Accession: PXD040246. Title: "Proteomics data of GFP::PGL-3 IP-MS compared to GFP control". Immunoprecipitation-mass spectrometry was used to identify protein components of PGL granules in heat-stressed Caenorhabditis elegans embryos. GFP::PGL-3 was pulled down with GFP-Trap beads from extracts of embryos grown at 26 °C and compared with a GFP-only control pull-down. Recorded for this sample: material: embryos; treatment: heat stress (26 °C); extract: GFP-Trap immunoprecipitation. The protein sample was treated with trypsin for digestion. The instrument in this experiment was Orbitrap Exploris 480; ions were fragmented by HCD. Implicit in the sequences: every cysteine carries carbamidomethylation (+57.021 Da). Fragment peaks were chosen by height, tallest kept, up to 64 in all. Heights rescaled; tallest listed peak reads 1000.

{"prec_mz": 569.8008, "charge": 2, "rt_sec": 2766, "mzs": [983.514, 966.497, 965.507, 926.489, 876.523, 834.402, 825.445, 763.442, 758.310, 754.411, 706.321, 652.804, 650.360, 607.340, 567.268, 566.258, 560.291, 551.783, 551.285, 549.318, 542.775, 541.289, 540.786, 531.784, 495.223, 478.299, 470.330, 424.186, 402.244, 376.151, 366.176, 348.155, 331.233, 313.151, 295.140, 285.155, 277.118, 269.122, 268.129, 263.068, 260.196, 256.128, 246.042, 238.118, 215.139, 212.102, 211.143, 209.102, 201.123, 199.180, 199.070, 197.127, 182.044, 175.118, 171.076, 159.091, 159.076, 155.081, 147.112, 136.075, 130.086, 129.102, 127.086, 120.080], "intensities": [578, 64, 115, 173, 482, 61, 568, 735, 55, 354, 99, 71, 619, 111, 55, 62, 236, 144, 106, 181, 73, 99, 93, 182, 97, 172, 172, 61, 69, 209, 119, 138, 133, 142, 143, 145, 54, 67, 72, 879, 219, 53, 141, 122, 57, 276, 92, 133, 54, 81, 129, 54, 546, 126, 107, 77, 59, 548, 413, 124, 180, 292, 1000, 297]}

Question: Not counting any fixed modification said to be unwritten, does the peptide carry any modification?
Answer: Yes, the peptide is modified: oxidation on M2.

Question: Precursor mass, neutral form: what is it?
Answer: 1137.587 Da, found by subtracting 1.00728 from the m/z and multiplying the difference by 2.

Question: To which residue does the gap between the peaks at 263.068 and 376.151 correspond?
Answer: The observed gap, 113.083, agrees with the residue mass of leucine or isoleucine (L/I), 113.084.

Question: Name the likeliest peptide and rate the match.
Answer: DM[Oxidation]ILTFINR [0.95]

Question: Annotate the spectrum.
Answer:
120.080,Imm-F
175.118,y1
199.070,b2-CH4SO
263.068,b2
348.155,a3
376.151,b3
402.244,y3
650.360,y5
763.442,y6
876.523,y7
Probable co-eluting peptide: GPGTAFEFALK, charge 2, m/z 569.30; its peaks: y1 147.112, b2 155.081, b3 212.102, y2 260.196, b4 313.151, y3 331.233, y4 478.299, y5 607.340, y6 754.411, y7 825.445, y8 926.489, y9 983.514